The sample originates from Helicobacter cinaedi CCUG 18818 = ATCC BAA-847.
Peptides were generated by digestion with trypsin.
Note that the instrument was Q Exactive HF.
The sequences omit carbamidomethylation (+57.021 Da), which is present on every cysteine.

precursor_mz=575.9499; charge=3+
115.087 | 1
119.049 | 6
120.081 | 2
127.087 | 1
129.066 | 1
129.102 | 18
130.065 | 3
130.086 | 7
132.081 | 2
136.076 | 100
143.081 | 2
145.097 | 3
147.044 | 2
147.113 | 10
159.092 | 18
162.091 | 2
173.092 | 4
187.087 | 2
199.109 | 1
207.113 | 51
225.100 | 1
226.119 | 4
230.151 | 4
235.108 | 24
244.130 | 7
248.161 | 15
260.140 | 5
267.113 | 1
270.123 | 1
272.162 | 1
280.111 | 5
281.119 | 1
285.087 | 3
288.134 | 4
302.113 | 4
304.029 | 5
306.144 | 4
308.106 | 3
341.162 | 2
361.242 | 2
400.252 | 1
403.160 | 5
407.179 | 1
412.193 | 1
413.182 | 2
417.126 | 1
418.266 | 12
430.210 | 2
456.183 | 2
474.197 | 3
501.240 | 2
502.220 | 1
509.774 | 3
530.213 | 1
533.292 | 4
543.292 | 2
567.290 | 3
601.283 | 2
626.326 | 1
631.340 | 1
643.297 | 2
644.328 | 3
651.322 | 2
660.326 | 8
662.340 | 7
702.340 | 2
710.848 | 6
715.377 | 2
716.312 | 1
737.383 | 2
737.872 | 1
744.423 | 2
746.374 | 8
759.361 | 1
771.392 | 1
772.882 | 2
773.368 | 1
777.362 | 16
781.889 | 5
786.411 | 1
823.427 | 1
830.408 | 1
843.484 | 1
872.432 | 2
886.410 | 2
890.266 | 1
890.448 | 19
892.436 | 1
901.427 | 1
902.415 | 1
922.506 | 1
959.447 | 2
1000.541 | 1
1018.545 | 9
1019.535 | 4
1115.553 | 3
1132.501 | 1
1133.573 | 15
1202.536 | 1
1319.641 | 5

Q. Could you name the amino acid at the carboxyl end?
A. Lysine (K).

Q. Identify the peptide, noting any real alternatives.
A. YAATWDKLDEDGLTK
How sure: 0.99
Alternative assignments: none found

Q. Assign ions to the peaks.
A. 147.113 [y1] | 248.161 [y2] | 361.242 [y3] | 418.266 [y4] | 533.292 [y5] | 662.340 [y6] | 777.362 [y7] | 890.448 [y8] | 1018.545 [y9] | 509.774 [y9^2] | 1133.573 [y10] | 567.290 [y10^2] | 1319.641 [y11] | 660.326 [y11^2] | 710.848 [y12^2] | 746.374 [y13^2] | 781.889 [y14^2] | 235.108 [b2] | 306.144 [b3] | 129.102 [y1-H2O] | 130.086 [y1-NH3] | 230.151 [y2-H2O] | 400.252 [y4-H2O] | 644.328 [y6-H2O] | 759.361 [y7-H2O] | 872.432 [y8-H2O] | 1000.541 [y9-H2O] | 1115.553 [y10-H2O] | 651.322 [y11-H2O^2] | 702.340 [y12-NH3^2] | 772.882 [y14-H2O^2] | 773.368 [y14-NH3^2] | 288.134 [b3-H2O] | 207.113 [a2] | 115.087 [internal AA-CO] | 143.081 [internal AA] | 145.097 [internal AT-CO] | 173.092 [internal AT] | 244.130 [internal DK] | 272.162 [internal GLT] | 302.113 [internal WD] | 403.160 [internal TWD] | 417.126 [internal DEDG] | 430.210 [internal WDK] | 474.197 [internal ATWD] | 543.292 [internal WDKL] | 136.076 [imm Y] | 159.092 [imm W]

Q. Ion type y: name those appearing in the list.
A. y1, y2, y3, y4, y5, y6, y7, y8, y9, y10, y11, y12, y13 and y14.